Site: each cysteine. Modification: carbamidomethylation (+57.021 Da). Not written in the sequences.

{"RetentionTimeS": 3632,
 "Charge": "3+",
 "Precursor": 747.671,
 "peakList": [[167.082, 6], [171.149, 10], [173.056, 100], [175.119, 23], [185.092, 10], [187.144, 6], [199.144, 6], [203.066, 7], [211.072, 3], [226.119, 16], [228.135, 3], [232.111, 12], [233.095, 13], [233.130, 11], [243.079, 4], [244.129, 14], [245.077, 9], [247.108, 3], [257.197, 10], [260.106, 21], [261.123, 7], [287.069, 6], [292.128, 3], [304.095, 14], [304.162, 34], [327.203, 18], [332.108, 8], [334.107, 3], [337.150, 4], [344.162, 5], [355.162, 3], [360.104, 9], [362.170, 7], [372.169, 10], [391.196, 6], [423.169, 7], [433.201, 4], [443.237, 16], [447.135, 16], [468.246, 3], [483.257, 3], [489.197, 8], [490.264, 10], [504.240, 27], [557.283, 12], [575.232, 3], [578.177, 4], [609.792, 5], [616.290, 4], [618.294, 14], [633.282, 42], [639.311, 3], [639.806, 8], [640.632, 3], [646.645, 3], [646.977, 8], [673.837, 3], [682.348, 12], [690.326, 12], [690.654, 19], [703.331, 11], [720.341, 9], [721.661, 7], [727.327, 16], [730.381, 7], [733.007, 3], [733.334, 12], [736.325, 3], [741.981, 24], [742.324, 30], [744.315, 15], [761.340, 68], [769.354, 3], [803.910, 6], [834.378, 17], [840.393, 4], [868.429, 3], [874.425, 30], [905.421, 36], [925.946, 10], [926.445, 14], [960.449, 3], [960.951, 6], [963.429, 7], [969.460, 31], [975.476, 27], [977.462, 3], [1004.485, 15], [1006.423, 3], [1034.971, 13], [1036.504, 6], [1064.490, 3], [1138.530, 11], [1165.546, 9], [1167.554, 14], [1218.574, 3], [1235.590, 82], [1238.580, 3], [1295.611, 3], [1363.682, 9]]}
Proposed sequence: (carb)-EMSDEDKKPYTIQEAEER, good, 90%
Mods: carbamylation on the N-terminus
Elemental formula: C92H145N25O38S
Theoretical neutral mass: 2239.9903 Da
Bonds covered: 16 of 17
Source protein: HMG box domain-containing protein (NEMVEDRAFT_v1g185184, A7S3C7)
Neutral mass: 2239.991 Da
Residues the ladder does not order: D6-K7
Fragment ions:
- 175.12: y1
- 304.16: y2
- 433.20: y3
- 504.24: y4
- 633.28: y5
- 761.34: y6
- 874.43: y7
- 975.48: y8
- 1138.53: y9
- 1235.59: y10
- 618.29: y10²⁺
- 1363.68: y11
- 682.35: y11²⁺
- 803.91: y13²⁺
- 868.43: y14²⁺
- 925.95: y15²⁺
- 969.46: y16²⁺
- 646.65: y16³⁺
- 1034.97: y17²⁺
- 690.33: y17³⁺
- 173.06: b1
- 304.10: b2
- 1006.42: b8
- 744.32: y6-NH3
- 372.17: y6-H2O²⁺
- 1218.57: y10-NH3
- 609.79: y10-NH3²⁺
- 673.84: y11-NH3²⁺
- 960.45: y16-H2O²⁺
- 960.95: y16-NH3²⁺
- 203.07: int SD
- 233.13: int PY-CO
- 244.13: int DK
- 245.08: int DE
- 257.20: int KK
- 261.12: int PY
- 332.11: int SDE
- 334.11: int MSD
- 344.16: int PYT-H2O
- 360.10: int DED
- 362.17: int PYT
- 447.14: int SDED
- 490.26: int KPYT
- 690.65: y17³⁺+i
- 926.45: y15²⁺+i

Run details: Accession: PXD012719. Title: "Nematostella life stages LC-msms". The sample analysed here came from Nematostella vectensis. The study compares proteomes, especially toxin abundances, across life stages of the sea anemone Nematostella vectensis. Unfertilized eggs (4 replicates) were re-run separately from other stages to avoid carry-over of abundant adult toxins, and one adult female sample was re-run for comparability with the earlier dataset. Digestion enzyme: trypsin. The measurements used Q Exactive as the mass spectrometer and HCD for fragmentation.